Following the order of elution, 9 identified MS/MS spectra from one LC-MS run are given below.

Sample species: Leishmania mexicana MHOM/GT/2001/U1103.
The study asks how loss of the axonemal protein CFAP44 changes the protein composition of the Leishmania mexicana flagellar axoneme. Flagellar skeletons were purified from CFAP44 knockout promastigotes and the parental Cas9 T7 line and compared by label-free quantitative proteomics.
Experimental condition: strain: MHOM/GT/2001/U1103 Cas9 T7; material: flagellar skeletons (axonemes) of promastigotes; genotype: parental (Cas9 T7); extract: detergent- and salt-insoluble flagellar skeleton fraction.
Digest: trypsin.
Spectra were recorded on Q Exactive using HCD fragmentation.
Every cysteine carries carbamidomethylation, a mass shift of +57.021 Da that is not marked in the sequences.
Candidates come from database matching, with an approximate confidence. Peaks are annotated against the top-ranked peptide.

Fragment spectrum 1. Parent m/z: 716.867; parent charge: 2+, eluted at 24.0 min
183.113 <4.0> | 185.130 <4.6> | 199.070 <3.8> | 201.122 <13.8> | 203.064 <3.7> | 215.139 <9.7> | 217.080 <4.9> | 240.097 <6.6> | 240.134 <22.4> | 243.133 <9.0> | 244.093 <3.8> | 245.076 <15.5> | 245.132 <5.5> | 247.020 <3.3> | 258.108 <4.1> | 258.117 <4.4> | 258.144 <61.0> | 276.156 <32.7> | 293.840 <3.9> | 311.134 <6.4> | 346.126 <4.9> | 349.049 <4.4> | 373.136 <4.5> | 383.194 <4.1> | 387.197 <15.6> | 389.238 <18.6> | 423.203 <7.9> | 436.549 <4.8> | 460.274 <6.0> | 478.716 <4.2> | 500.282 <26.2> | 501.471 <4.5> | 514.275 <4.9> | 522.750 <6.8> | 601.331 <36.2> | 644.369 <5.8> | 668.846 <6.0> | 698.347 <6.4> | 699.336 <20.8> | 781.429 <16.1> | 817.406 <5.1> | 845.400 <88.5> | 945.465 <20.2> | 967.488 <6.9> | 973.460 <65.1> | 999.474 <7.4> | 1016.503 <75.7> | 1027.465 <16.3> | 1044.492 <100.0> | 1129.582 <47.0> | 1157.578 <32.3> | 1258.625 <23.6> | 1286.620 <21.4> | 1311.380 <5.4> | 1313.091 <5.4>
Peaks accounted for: 276.156 is y2; 389.238 is y3; 460.274 is y4; 387.197 is b3; 500.282 is b4; 601.331 is b5; 845.400 is b7; 423.203 is b7++; 973.460 is b8; 1044.492 is b9; 522.750 is b9++; 1157.578 is b10; 1286.620 is b11; 258.144 is y2-H2O; 1258.625 is y11-H2O; 698.347 is b6-H2O; 699.336 is b6-NH3; 478.716 is b8-NH3++; 1027.465 is b9-NH3; 817.406 is a7; 945.465 is a8; 1016.503 is a9; 1129.582 is a10; 185.130 is int(AL); 199.070 is int(TD-H2O); 215.139 is int(LT); 217.080 is int(TD); 240.097 is int(EQ-H2O); 243.133 is int(EL); 245.076 is int(DE); 258.108 is int(EQ); 346.126 is int(TDE); 373.136 is int(DEQ)
Best candidate: RTELTDEQALEK [99%]
Calculated mass: 1431.7205 Da | Order not shown by the fragments: R1-E3, D6-E7

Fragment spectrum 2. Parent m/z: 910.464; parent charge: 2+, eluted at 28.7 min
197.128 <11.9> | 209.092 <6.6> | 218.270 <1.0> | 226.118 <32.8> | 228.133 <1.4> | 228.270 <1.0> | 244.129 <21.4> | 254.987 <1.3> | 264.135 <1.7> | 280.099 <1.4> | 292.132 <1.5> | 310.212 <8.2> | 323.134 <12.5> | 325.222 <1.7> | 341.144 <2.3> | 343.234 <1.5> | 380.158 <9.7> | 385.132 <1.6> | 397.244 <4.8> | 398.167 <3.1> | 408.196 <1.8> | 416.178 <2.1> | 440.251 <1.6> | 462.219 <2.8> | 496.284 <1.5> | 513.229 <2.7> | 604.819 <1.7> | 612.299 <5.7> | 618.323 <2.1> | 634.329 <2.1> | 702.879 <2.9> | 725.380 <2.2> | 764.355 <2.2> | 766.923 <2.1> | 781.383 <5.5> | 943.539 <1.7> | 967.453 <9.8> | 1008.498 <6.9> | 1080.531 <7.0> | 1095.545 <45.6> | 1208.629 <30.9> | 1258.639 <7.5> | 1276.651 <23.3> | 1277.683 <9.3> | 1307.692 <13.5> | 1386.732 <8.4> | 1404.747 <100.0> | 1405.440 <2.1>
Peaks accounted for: 462.219 is y4; 618.323 is y5; 781.383 is y6; 1008.498 is y8; 1095.545 is y9; 1208.629 is y10; 604.819 is y10++; 1307.692 is y11; 1404.747 is y12; 702.879 is y12++; 766.923 is y13++; 416.178 is b4; 513.229 is b5; 612.299 is b6; 725.380 is b7; 764.355 is y6-NH3; 1386.732 is y12-H2O; 398.167 is b4-H2O; 197.128 is int(PV); 228.133 is int(VQ); 244.129 is int(DK); 264.135 is int(QY-CO); 292.132 is int(QY); 310.212 is int(PVI); 325.222 is int(KPV); 397.244 is int(PVIS); 440.251 is int(DKPV)
Best candidate: GDDKPVISVQYRGEEK [99%]
Calculated mass: 1818.9112 Da | Order not shown by the fragments: G1-D3, V9-Q10, G13-K16

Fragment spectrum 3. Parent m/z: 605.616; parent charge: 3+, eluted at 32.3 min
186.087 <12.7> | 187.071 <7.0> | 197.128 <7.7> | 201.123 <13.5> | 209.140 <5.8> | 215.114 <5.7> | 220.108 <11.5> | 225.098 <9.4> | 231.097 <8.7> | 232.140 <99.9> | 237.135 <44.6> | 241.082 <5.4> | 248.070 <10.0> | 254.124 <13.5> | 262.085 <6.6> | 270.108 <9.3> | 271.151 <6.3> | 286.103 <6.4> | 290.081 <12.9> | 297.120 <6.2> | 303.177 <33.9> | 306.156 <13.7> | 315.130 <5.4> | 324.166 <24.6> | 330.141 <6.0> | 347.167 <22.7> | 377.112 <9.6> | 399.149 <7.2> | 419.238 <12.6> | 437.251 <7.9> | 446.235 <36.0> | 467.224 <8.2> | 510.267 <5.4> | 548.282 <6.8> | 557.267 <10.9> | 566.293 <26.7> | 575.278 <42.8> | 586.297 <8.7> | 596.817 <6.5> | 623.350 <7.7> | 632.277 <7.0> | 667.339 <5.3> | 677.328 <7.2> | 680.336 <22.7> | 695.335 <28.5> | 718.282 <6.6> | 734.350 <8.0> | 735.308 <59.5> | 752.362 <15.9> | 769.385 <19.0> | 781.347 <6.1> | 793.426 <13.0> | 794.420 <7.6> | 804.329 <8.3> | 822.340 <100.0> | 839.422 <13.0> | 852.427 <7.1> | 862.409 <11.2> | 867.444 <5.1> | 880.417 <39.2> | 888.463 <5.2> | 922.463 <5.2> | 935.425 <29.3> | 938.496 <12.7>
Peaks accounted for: 232.140 is y2; 347.167 is y3; 446.235 is y4; 575.278 is y5; 735.308 is y6; 822.340 is y7; 935.425 is y8; 237.135 is b2; 324.166 is b3; 437.251 is b4; 566.293 is b5; 695.335 is b6; 752.362 is b7; 880.417 is b8; 215.114 is y2-NH3; 330.141 is y3-NH3; 557.267 is y5-H2O; 718.282 is y6-NH3; 804.329 is y7-H2O; 781.347 is y14-NH3++; 306.156 is b3-H2O; 419.238 is b4-H2O; 548.282 is b5-H2O; 677.328 is b6-H2O; 734.350 is b7-H2O; 862.409 is b8-H2O; 209.140 is a2; 667.339 is a6; 186.087 is int(GQ); 187.071 is int(EG); 201.123 is int(SL); 225.098 is int(HS); 248.070 is int(SC); 262.085 is int(CE-CO); 290.081 is int(CE); 297.120 is int(EGQ-H2O); 315.130 is int(EGQ); 377.112 is int(SCE); 467.224 is int(HSLE)
Best candidate: VHSLEEGQLSCEVDGR [99%]
Calculated mass: 1813.8265 Da | Order not shown by the fragments: V1-H2, G15-R16

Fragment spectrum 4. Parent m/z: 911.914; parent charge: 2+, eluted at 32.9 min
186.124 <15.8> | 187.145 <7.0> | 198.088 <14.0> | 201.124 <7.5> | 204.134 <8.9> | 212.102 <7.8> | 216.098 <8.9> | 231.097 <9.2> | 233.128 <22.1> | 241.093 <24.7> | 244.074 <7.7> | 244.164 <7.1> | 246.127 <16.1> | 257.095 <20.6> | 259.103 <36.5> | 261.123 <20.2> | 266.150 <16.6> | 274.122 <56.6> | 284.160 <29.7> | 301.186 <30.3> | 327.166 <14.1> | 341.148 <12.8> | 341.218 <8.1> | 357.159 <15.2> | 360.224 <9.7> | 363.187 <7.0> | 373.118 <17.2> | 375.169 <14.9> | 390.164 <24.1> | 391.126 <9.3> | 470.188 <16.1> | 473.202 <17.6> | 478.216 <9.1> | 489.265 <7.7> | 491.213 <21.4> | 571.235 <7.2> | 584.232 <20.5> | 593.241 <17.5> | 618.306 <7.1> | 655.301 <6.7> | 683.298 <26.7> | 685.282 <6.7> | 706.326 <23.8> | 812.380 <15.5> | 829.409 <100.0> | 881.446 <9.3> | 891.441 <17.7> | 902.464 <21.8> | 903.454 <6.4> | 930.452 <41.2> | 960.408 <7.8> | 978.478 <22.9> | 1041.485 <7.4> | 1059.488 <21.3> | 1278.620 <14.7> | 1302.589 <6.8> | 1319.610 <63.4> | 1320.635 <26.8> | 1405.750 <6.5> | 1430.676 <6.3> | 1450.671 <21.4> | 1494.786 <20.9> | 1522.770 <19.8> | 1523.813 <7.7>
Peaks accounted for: 360.224 is y3; 489.265 is y4; 618.306 is y5; 829.409 is y7; 930.452 is y8; 1059.488 is y9; 1319.610 is y11; 274.122 is b2; 375.169 is b3; 812.380 is y7-NH3; 1041.485 is y9-H2O; 1302.589 is y11-NH3; 357.159 is b3-H2O; 246.127 is a2; 341.148 is int(PNE); 373.118 is int(CTE-H2O); 390.164 is int(EPY); 391.126 is int(CTE); 470.188 is int(PNEE); 491.213 is int(TEPY); 584.232 is int(PNEEN); 683.298 is int(PNEENV)
Best candidate: ICTEPYETPNEENVK [99%]
Calculated mass: 1821.8091 Da | Order not shown by the fragments: I1-C2, P5-Y6, P9-N10, N13-K15

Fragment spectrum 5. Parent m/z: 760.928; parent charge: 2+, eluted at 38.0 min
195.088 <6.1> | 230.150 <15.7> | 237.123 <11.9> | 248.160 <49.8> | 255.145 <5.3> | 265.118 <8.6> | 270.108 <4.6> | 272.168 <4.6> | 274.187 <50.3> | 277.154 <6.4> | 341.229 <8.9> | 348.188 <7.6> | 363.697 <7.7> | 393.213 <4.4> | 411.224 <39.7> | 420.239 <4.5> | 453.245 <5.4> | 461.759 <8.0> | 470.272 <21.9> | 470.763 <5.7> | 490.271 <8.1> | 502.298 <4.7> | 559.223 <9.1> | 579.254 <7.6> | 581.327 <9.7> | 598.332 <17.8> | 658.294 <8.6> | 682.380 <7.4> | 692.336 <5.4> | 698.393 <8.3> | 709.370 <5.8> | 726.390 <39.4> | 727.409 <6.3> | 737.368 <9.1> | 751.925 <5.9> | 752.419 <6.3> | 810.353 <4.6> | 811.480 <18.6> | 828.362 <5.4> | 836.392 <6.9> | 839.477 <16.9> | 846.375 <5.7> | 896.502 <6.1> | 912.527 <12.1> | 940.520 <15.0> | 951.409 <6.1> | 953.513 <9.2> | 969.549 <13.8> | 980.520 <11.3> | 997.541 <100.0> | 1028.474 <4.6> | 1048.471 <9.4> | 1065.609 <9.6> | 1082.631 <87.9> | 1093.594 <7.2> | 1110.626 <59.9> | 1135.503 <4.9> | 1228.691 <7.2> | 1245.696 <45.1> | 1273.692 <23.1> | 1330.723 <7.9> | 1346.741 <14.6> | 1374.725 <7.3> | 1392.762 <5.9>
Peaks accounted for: 248.160 is y2; 411.224 is y3; 581.327 is y5; 682.380 is y6; 341.229 is b3; 470.272 is b4; 598.332 is b5; 726.390 is b6; 363.697 is b6++; 839.477 is b7; 420.239 is b7++; 940.520 is b8; 470.763 is b8++; 997.541 is b9; 1110.626 is b10; 1273.692 is b11; 1374.725 is b12; 230.150 is y2-H2O; 393.213 is y3-H2O; 1346.741 is y12-H2O; 453.245 is b4-NH3; 709.370 is b6-NH3; 461.759 is b8-H2O++; 980.520 is b9-NH3; 490.271 is b9-H2O++; 1093.594 is b10-NH3; 698.393 is a6; 811.480 is a7; 912.527 is a8; 969.549 is a9; 1082.631 is a10; 1245.696 is a11; 751.925 is p-H2O++; 752.419 is p-NH3++; 237.123 is int(YT-CO); 265.118 is int(YT); 277.154 is int(IY)
Best candidate: RAIEQQLTGIYTK [99%]
Calculated mass: 1519.8358 Da | Order not shown by the fragments: R1-I3
Looks chimeric with: GHSNYVSTVTVSPDGSLCASGGK (3+, m/z 760.69): 195.088 is b2; 348.188 is y4; 559.223 is b5; 579.254 is y6; 658.294 is b6; 692.336 is y7; 836.392 is y9; 846.375 is b8; 1048.471 is y11; 1135.503 is y12

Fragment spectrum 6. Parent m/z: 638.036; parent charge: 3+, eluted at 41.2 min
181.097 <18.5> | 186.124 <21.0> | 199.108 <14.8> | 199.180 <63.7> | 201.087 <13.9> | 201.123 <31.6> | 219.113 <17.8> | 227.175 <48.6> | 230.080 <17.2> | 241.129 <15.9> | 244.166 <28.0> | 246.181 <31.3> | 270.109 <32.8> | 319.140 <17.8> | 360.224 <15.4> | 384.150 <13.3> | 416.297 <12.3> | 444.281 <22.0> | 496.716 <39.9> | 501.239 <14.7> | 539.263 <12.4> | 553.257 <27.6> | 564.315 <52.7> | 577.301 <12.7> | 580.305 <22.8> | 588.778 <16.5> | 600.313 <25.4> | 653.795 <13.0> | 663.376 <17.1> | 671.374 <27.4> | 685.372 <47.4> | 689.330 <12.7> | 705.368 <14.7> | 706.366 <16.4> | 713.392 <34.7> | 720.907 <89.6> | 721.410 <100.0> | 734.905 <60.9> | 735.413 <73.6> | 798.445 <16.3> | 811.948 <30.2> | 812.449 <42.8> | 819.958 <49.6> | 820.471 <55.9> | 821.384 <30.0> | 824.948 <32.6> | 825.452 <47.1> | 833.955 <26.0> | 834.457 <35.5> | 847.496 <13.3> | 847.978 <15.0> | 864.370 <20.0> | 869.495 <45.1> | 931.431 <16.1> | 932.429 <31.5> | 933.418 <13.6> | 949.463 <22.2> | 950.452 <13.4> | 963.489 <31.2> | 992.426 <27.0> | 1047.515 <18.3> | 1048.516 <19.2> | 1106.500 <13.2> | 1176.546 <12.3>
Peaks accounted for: 246.181 is y2; 444.281 is y4; 501.239 is b4; 600.313 is b5; 580.305 is b9++; 685.372 is b11++; 734.905 is b12++; 833.955 is b14++; 241.129 is b2-NH3; 824.948 is b14-H2O++; 825.452 is b14-NH3++; 735.413 is b12++ iso1; 834.457 is b14++ iso1
Best candidate: TRENVQQFRPLVPTVK [90%]
Calculated mass: 1911.0690 Da | Order not shown by the fragments: T1-N4, Q6-R9, P10-L11, P13-T14, V15-K16

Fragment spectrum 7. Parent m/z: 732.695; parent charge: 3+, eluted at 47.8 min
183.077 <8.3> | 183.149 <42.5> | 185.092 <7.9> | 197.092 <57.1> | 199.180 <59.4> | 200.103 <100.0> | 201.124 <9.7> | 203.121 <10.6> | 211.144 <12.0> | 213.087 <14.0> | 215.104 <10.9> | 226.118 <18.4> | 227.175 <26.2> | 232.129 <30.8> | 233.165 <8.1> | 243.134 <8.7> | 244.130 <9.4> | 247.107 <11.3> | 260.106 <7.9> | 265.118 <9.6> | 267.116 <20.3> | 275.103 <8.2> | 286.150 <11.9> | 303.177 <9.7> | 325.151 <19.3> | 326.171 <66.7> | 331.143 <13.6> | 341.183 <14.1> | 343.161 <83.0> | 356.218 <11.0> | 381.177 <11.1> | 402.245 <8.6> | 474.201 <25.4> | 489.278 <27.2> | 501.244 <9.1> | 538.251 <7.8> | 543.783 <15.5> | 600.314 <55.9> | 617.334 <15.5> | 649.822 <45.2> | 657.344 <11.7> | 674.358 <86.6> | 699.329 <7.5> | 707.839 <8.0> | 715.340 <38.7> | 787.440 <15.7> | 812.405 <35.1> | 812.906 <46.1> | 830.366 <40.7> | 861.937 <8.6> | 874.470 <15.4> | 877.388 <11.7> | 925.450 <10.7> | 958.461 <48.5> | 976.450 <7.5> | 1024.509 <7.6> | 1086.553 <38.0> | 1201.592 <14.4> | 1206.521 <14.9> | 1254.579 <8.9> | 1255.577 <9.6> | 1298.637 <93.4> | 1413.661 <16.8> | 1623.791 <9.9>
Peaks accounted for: 501.244 is y3; 600.314 is y4; 715.340 is y5; 830.366 is y6; 958.461 is y7; 1086.553 is y8; 543.783 is y8++; 1201.592 is y9; 1298.637 is y10; 649.822 is y10++; 1413.661 is y11; 1623.791 is y13; 812.405 is y13++; 861.937 is y14++; 215.104 is b2; 343.161 is b3; 474.201 is b4; 197.092 is b2-H2O; 325.151 is b3-H2O; 183.149 is int(PI-CO); 185.092 is int(DP-CO); 200.103 is int(AQ); 211.144 is int(PI); 213.087 is int(DP); 244.130 is int(DK); 260.106 is int(QM); 326.171 is int(PID); 331.143 is int(AQM); 341.183 is int(PDK); 538.251 is int(PIDPD); 699.329 is int(PDKKDD); 812.906 is y13++ iso1
Best candidate: (+42.01)-TAQMVPIDPDKKDDVYYR [99%]
Calculated mass: 2195.0569 Da | Order not shown by the fragments: T1-A2, P6-I7, Y16-R18
Looks chimeric with: LIEYDPQGKHDYVVDDYSLGQSVQR (4+, m/z 731.86): 227.175 is b2; 303.177 is y2; 356.218 is b3; 402.245 is y3; 489.278 is y4; 617.334 is y5; 674.358 is y6; 787.440 is y7; 874.470 is y8

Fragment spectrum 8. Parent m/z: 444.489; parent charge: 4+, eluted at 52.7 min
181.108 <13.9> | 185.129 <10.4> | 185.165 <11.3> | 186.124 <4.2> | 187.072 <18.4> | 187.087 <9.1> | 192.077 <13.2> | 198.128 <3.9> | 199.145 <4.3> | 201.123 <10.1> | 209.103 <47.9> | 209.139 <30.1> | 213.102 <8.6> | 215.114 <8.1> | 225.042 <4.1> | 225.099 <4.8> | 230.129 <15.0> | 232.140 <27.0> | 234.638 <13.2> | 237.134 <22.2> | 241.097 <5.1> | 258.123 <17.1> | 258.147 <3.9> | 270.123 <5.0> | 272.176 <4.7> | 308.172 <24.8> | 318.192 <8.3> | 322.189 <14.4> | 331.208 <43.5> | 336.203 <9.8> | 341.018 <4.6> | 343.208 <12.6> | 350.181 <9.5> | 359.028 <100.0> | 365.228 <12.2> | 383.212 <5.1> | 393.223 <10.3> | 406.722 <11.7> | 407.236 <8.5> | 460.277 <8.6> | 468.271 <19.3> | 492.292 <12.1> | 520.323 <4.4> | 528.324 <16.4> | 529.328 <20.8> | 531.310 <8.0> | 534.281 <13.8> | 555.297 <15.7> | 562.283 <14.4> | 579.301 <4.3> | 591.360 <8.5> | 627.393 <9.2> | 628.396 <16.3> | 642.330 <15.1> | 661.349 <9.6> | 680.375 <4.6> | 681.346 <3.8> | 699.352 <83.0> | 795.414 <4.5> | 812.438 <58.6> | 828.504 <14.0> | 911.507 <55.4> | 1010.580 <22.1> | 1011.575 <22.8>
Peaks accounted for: 232.140 is y2; 331.208 is y3; 468.271 is y4; 234.638 is y4++; 555.297 is y5; 642.330 is y6; 699.352 is y7; 350.181 is y7++; 812.438 is y8; 406.722 is y8++; 911.507 is y9; 1010.580 is y10; 383.212 is y11+++; 187.072 is b2; 534.281 is b16+++; 215.114 is y2-NH3; 681.346 is y7-H2O; 795.414 is y8-NH3; 181.108 is int(AH-CO); 185.129 is int(AI); 199.145 is int(VV); 209.103 is int(AH); 209.139 is int(HV-CO); 225.099 is int(SH); 230.129 is int(WA-CO); 237.134 is int(HV); 258.123 is int(WA); 258.147 is int(LGS); 308.172 is int(AHV); 322.189 is int(IAH); 336.203 is int(HVV); 393.223 is int(AIAH); 1011.575 is y10 iso1
Best candidate: GEWAIAHVVLGSSHVGR [99%]
Calculated mass: 1773.9275 Da | Order not shown by the fragments: G1-E2, W3-A6

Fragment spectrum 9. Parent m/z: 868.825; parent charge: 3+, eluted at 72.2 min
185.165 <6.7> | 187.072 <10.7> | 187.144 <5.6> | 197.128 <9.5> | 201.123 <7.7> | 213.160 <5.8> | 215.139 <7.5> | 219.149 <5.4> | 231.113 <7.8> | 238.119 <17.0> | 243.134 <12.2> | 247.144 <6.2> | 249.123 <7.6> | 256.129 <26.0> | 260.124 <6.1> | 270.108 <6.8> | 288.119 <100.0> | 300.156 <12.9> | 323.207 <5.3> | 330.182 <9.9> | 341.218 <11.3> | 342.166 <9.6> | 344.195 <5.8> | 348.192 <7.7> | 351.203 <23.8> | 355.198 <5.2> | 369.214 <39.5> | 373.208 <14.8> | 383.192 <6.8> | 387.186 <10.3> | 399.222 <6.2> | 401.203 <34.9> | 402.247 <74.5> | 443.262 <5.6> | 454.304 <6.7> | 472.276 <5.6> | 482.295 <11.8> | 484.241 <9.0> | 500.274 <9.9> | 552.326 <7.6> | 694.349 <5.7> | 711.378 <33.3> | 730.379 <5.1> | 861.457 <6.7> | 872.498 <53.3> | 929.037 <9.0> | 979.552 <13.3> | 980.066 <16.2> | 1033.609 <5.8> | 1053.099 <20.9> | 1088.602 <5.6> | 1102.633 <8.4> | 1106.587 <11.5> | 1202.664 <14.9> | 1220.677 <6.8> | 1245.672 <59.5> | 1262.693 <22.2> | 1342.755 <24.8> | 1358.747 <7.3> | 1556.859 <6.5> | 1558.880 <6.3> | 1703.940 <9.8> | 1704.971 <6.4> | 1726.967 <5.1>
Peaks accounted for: 402.247 is y3; 711.378 is y6; 1262.693 is y11; 872.498 is y16++; 929.037 is y17++; 979.552 is y18++; 1053.099 is y19++; 1102.633 is y20++; 288.119 is b3; 401.203 is b4; 500.274 is b5; 1342.755 is b13; 694.349 is y6-NH3; 1245.672 is y11-NH3; 1358.747 is y12-NH3; 1558.880 is y14-NH3; 1726.967 is y16-NH3; 270.108 is b3-H2O; 383.192 is b4-H2O; 730.379 is b7-H2O; 260.124 is a3; 373.208 is a4; 472.276 is a5; 185.165 is int(IV-CO); 187.072 is int(GE); 187.144 is int(TL-CO); 197.128 is int(TL-H2O); 201.123 is int(SL); 213.160 is int(IV); 215.139 is int(TL); 219.149 is int(VF-CO); 231.113 is int(FT-H2O); 238.119 is int(PAS-H2O); 243.134 is int(EI); 247.144 is int(VF); 249.123 is int(FT); 256.129 is int(PAS); 300.156 is int(GEI); 330.182 is int(VFT-H2O); 348.192 is int(VFT); 369.214 is int(LPAS); 399.222 is int(GEIV); 482.295 is int(PASLI); 552.326 is int(PAVQR)
Best candidate: TGEIVFTLPASLIPAVQRPPDVQR [90%]
Calculated mass: 2603.4435 Da | Order not shown by the fragments: T1-E3, P9-I13, P14-R18, P19-D21, V22-R24